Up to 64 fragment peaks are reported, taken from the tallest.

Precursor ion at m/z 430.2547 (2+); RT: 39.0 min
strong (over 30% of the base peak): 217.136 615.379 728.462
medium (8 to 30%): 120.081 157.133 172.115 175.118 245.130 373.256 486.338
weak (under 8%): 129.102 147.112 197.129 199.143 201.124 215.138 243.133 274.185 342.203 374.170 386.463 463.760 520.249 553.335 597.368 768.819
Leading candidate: MLEIVVR (confidence 0.90)
Mods: none
Chemical formula: C38H70N10O10S
Calculated mass: 858.4997 Da
Mass error: -5.7 ppm
Intensity explained: 80%
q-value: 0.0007
From protein: Rho GTPase-activating protein 26 (CELE_T04C9.1, H2KZV6)
Residues: 525-531
Protein's organism: Caenorhabditis elegans
Neutral mass: 858.495 Da
Stretches of unproven order: none
Explained peaks:
175.118	y1+
274.185	y2+
373.256	y3+
486.338	y4+
615.379	y5+
728.462	y6+
245.130	b2+
374.170	b3+
597.368	y5-H2O+
217.136	a2+
199.143	internal-VV
215.138	internal-LE-CO
243.133	internal-LE
342.203	internal-EIV

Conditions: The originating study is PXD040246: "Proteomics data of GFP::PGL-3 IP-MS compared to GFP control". The sample comes from Caenorhabditis elegans. Protease used: trypsin. Instrument = Orbitrap Exploris 480; fragmentation = HCD.